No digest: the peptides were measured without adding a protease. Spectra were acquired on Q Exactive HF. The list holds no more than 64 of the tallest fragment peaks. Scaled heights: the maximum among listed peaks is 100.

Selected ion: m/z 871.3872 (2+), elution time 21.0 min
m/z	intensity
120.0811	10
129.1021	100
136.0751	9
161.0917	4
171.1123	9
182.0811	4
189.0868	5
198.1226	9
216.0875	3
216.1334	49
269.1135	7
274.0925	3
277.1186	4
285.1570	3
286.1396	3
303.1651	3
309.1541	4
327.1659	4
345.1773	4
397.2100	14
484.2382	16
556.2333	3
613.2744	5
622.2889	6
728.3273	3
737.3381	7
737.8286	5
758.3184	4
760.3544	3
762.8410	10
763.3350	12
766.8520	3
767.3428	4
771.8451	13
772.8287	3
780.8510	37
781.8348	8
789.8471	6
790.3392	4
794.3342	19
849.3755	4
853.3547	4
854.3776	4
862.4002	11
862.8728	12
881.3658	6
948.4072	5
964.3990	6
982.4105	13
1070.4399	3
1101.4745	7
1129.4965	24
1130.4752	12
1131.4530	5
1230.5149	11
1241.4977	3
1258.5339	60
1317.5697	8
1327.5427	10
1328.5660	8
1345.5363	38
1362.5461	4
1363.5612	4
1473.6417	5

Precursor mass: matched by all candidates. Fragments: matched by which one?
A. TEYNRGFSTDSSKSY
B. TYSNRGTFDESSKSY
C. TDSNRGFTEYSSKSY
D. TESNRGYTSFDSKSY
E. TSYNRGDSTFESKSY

It is E, TSYNRGDSTFESKSY.

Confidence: very strong, 99%
Peak labels: 182.08 (y1+), 269.11 (y2+), 397.21 (y3+), 484.24 (y4+), 613.27 (y5+), 760.35 (y6+), 948.41 (y8+), 189.09 (b2+), 622.29 (b5+), 794.33 (b7+), 881.37 (b8+), 982.41 (b9+), 1129.50 (b10+), 1258.53 (b11+), 1345.54 (b12+), 1473.64 (b13+), 737.34 (b13++), 780.85 (b14++), 964.40 (b9-H2O+), 556.23 (b10-H2O++), 1241.50 (b11-NH3+), 1327.54 (b12-H2O+), 1328.57 (b12-NH3+), 728.33 (b13-H2O++), 771.85 (b14-H2O++), 161.09 (a2+), 1317.57 (a12+), 862.40 (precursor-H2O++), 862.87 (precursor-NH3++), 198.12 (SK-H2O internal), 216.13 (SK internal), 277.12 (FE internal), 285.16 (SKS-H2O internal), 303.17 (SKS internal), 327.17 (ESK-H2O internal), 345.18 (ESK internal), 120.08 (immonium F), 136.08 (immonium Y), 737.83 (b13++ M+1)